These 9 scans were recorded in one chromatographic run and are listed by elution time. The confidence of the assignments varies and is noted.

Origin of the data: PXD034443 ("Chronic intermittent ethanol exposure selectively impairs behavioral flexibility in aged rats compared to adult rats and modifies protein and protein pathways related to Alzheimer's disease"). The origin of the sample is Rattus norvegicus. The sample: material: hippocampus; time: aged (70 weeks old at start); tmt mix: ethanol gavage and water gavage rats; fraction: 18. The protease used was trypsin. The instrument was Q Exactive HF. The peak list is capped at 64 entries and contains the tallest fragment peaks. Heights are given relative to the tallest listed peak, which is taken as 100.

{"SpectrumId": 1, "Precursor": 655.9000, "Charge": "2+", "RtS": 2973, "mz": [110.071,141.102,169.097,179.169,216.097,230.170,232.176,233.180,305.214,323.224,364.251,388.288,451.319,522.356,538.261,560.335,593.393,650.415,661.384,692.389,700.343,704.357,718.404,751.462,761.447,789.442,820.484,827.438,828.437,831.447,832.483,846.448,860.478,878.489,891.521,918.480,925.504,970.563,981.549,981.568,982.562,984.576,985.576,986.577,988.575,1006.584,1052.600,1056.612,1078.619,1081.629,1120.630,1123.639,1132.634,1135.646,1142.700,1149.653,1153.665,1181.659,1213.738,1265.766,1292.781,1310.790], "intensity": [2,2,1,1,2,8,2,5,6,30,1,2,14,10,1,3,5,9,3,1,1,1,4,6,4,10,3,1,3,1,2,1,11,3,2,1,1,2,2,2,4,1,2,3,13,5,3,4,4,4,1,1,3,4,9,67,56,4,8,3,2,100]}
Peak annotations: y1 451.319, y2 522.356, y3 593.393, y4 650.415, y5 751.462, b3 560.335, b4 661.384, b5 718.404, b6 789.442, b7 860.478, y6-H2O 820.484, y7-H2O 891.521, a6 761.447, a7 832.483, prec 1310.790, tag ion 305.214
Candidates:
- [TMTpro]-PASTGAAK[TMTpro] (prob. 99%)
Mass error: +0.3 ppm | Bond coverage: 5 of 7

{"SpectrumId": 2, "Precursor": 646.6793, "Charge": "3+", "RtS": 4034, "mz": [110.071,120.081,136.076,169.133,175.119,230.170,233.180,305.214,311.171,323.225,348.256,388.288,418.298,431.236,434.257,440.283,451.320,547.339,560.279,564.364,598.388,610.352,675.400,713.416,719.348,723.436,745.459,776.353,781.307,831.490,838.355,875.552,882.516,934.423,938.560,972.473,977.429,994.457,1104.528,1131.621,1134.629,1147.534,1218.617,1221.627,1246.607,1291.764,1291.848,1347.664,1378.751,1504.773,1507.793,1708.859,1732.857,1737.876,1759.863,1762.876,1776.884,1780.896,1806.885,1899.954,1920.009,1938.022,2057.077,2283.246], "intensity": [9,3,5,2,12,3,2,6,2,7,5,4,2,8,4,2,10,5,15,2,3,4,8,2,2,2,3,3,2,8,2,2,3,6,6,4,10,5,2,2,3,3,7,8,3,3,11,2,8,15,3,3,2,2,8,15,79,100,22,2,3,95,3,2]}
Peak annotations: y1 175.119, y4 431.236, y5 560.279, y9 994.457, y14 1504.773, b1 434.257, b2 547.339, b3 675.400, b5 831.490, b10 1378.751, b11 1507.793, y7-NH3 781.307, y9-NH3 977.429, y11-NH3 1147.534, y12-NH3 1246.607, prec 1938.022, tag ion 305.214
Candidates:
- [TMTpro]-ELQVGIPVTDEAGQR + a sodium ion in place of a proton (+21.982 Da) (site open) (prob. 90%)

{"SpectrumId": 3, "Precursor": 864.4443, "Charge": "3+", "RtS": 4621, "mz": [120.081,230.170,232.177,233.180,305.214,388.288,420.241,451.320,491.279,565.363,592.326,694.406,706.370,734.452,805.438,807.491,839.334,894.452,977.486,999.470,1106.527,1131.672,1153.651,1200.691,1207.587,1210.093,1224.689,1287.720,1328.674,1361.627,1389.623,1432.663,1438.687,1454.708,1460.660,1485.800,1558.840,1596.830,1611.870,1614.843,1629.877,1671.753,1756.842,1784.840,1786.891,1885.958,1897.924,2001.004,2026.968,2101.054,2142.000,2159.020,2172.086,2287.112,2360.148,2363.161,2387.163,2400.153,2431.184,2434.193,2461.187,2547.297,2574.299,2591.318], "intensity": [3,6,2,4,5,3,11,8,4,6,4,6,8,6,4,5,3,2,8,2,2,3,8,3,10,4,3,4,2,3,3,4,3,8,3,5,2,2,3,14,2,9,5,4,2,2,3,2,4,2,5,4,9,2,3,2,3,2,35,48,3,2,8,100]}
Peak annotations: none made
Candidates: unknown

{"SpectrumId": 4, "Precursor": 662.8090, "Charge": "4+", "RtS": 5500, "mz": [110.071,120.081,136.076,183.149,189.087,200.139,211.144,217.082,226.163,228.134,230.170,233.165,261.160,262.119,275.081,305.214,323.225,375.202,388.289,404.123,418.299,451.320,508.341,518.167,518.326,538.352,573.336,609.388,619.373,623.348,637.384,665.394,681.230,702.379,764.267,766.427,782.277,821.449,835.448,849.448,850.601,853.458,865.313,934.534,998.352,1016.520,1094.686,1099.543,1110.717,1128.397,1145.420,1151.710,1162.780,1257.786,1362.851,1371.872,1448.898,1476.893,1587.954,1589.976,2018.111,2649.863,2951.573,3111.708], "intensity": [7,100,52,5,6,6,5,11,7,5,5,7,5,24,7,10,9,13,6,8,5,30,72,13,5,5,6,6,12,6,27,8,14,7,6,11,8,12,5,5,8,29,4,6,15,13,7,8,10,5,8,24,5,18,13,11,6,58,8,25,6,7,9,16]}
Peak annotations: y1 451.320, y1²⁺ 226.163, y2 508.341, y3 637.384, y4 766.427, y5 853.458, y6 1016.520, b2 275.081, b3 404.123, b4 518.167, b5 681.230, b6 782.277, b8 998.352, b9 1145.420, y3-H2O 619.373, y4-NH3²⁺ 375.202, y5-H2O 835.448, b6-H2O 764.267, b7-H2O 865.313, b9-NH3 1128.397, int. TD-CO 189.087, int. NL-CO 200.139, int. TD 217.082, int. NL 228.134, int. FI-CO 233.165, int. FI 261.160, int. FN 262.119, immonium F 120.081, immonium Y 136.076, tag ion 305.214
Candidates:
- C[Carbamidomethyl]NENYTTDFIFNLYSEEGK[TMTpro] (prob. 99%)
Mass error: -0.1 ppm | Bond coverage: 13 of 18

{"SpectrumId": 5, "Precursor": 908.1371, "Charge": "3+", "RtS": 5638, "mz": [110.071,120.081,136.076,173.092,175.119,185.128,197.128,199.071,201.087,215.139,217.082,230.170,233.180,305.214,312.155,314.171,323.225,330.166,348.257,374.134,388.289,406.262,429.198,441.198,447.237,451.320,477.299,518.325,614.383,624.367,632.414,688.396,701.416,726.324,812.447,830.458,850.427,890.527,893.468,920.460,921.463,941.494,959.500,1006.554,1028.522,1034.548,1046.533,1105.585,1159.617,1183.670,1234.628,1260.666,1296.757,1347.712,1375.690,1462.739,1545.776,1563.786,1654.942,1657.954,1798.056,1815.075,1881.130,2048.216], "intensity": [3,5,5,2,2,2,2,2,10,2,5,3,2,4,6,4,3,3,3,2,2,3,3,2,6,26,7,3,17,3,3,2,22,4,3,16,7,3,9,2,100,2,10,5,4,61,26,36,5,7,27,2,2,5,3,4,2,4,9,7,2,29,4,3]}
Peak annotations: y1 451.320, y2 614.383, y3 701.416, y4 830.458, y5 959.500, y6 1046.533, y7 1159.617, y8 1260.666, y9 1375.690, b1 406.262, b2 477.299, b3 624.367, b5 850.427, b6 921.463, b7 1034.548, b8 1105.585, b9 1234.628, b10 1347.712, b11 1462.739, b12 1563.786, y4-H2O 812.447, y5-H2O 941.494, y6-H2O 1028.522, b12-H2O 1545.776, a6 893.468, a7 1006.554, int. AE-CO 173.092, int. AI 185.128, int. TL-H2O 197.128, int. DT-H2O 199.071, int. AE 201.087, int. TL 215.139, int. DT 217.082, int. LDT-H2O 312.155, int. IAE 314.171, int. LDT 330.166, int. FDE[Dehydrated] 374.134, int. AELD 429.198, immonium F 120.081, immonium Y 136.076, tag ion 305.214
Candidates:
- [TMTpro]-TAFDE[Dehydrated]AIAELDTLSEESYK[TMTpro] (prob. 45%)
- [TMTpro]-TAFD[Dehydrated]EAIAELDTLSEESYK[TMTpro] (prob. 45%)
The site of the modification is ambiguous.

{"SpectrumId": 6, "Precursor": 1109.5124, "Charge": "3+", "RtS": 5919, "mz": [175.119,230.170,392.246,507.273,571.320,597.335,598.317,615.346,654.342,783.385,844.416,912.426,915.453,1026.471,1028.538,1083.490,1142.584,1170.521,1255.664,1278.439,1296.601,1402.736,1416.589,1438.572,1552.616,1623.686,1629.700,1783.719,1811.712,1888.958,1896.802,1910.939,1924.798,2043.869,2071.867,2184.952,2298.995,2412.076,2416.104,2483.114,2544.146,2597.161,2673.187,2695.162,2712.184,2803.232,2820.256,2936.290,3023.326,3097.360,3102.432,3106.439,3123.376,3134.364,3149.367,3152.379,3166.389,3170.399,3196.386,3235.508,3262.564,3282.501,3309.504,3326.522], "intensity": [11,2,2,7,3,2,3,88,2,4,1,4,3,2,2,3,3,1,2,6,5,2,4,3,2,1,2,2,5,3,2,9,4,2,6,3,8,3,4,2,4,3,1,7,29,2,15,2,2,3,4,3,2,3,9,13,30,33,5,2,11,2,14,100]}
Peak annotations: y1 175.119, y5 615.346, y7 844.416, y8 915.453, y9 1028.538, y10 1142.584, y11 1255.664, y12 1402.736, y16 1888.958, y22 2544.146, y23 2673.187, y24 2820.256, b1 392.246, b2 507.273, b3 654.342, b4 783.385, b5 912.426, b6 1026.471, b7 1083.490, b8 1170.521, b10 1438.572, b11 1552.616, b13 1811.712, b14 1924.798, b15 2071.867, b16 2184.952, b17 2298.995, b18 2412.076, b19 2483.114, b20 2597.161, b21 2712.184, y5-H2O 597.335, y5-NH3 598.317, y24-NH3 2803.232, b21-NH3 2695.162, a13 1783.719, a14 1896.802, a15 2043.869, prec 3326.522
Candidates:
- [TMTpro]-SDFEENGSMDNVC[Carbamidomethyl]LFLNLANDPTIER, carrying a sodium ion in place of a proton (+21.982 Da) at an undetermined site (prob. 90%)

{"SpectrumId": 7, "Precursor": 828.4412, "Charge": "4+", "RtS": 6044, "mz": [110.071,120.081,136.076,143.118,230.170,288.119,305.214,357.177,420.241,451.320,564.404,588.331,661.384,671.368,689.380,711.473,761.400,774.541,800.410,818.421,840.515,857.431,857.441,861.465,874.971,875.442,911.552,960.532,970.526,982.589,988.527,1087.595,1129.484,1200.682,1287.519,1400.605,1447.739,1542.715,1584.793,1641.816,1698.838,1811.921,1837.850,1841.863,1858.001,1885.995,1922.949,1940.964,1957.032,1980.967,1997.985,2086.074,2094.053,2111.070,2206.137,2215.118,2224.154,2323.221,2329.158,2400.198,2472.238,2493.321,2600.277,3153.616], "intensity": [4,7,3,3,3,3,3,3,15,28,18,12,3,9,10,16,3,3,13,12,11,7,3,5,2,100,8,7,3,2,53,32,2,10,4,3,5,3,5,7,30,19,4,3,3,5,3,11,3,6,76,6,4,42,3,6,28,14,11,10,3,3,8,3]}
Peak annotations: y1 451.320, y2 564.404, y3 711.473, y4 840.515, y5 911.552, y6 982.589, y10 1447.739, y11 1584.793, y12 1641.816, y13 1698.838, y14 1811.921, y15 1940.964, y16 1997.985, y17 2111.070, y18 2224.154, y19 2323.221, y21 2493.321, b1 420.241, b3 588.331, b4 689.380, b5 818.421, b6 875.442, b7 988.527, b8 1087.595, b9 1200.682, b18 2086.074, b19 2215.118, b20 2329.158, b21 2400.198, b23 2600.277, y15-H2O 1922.949, y16-NH3 1980.967, y17-NH3 2094.053, y18-H2O 2206.137, b4-H2O 671.368, b5-H2O 800.410, b6-H2O 857.431, a4 661.384, a7 960.532, int. TEG 288.119, int. GEIG 357.177, immonium H 110.071, immonium F 120.081, tag ion 305.214
Candidates:
- [TMTpro]-DPATEGIVLIGEIGGHAEENAAEFLK[TMTpro] with a sodium ion in place of a proton (+21.982 Da); the site is not settled (prob. 90%)

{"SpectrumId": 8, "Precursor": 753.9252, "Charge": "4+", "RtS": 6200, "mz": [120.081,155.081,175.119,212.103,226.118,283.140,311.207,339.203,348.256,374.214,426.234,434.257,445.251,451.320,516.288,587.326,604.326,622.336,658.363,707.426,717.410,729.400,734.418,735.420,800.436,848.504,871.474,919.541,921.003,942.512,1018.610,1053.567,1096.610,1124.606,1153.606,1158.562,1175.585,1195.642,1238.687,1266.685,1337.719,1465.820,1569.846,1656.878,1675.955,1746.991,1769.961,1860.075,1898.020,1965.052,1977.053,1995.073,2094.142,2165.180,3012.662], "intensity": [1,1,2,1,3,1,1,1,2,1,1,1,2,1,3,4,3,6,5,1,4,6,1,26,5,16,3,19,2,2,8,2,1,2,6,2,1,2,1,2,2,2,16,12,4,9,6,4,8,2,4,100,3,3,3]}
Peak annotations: none made
Candidates: unassigned

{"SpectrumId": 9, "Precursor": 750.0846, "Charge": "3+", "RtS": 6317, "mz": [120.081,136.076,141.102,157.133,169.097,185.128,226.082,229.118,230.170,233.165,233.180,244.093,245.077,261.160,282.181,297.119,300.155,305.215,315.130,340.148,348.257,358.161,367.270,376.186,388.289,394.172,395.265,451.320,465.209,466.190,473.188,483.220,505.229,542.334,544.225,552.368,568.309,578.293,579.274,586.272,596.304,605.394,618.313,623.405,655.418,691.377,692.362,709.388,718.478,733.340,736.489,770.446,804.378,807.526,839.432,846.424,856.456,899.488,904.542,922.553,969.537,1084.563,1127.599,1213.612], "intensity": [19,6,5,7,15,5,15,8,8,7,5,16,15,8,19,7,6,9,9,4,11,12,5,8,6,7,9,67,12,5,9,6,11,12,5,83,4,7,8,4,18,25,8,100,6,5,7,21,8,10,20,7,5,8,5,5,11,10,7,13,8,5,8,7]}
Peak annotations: y1 451.320, y2 552.368, y3 623.405, y4 736.489, y5 807.526, y6 922.553, b2 244.093, b3 315.130, b5 483.220, b6 596.304, b7 709.388, b8 856.456, b9 969.537, b10 1084.563, b11 1213.612, y3-H2O 605.394, y4-H2O 718.478, y5-H2O²⁺ 395.265, y6-H2O 904.542, b2-H2O 226.082, b3-H2O 297.119, b4-H2O 394.172, b5-H2O 465.209, b5-NH3 466.190, b6-H2O 578.293, b6-NH3 579.274, b7-H2O 691.377, b7-NH3 692.362, b8-NH3 839.432, a6 568.309, int. AP-CO 141.102, int. AI-CO 157.133, int. AP 169.097, int. AI 185.128, int. ID 229.118, int. IF-CO 233.165, int. DE 245.077, int. IF 261.160, int. PAI 282.181, int. IDA 300.155, int. IDE-H2O 340.148, int. IDE 358.161, int. FID 376.186, int. DEID 473.188, int. FIDE 505.229, int. PAIIF 542.334, int. PAIIFI 655.418, immonium F 120.081, tag ion 305.215
Candidates:
- ENAPAIIFIDEIDAIATK[TMTpro] (prob. 99%)
Mass error: -0.1 ppm | Bond coverage: 15 of 17